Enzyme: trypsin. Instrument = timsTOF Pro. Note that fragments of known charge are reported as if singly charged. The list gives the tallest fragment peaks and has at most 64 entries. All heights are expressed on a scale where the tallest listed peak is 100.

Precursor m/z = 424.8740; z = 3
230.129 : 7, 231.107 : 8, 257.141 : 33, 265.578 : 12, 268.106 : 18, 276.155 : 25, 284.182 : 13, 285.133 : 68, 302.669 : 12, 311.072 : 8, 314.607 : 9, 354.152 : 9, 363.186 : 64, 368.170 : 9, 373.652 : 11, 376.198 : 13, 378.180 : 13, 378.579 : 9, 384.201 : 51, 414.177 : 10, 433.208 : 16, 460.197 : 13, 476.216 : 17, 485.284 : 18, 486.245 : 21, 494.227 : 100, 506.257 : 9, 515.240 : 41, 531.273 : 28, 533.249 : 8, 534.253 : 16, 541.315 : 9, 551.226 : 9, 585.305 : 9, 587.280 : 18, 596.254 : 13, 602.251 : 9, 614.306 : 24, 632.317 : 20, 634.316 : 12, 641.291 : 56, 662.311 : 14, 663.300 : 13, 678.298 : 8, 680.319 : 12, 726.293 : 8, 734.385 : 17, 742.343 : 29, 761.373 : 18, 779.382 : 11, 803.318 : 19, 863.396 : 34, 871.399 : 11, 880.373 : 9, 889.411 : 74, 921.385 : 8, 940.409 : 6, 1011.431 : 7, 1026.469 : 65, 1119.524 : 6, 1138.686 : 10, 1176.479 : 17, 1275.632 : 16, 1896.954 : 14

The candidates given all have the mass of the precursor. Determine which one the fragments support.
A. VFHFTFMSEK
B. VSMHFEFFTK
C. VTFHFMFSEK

Final answer: A, VFHFTFMSEK.

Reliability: very strong
What each peak is:
276.155	y2
363.186	y3
494.227	y4
641.291	y5
742.343	y6
889.411	y7
1026.469	y8
384.201	b3
531.273	b4
632.317	b5
779.382	b6
476.216	y4-H2O
871.399	y7-H2O
614.306	b5-H2O
761.373	b6-H2O
257.141	int. FH-CO
285.133	int. FH
533.249	int. FHFT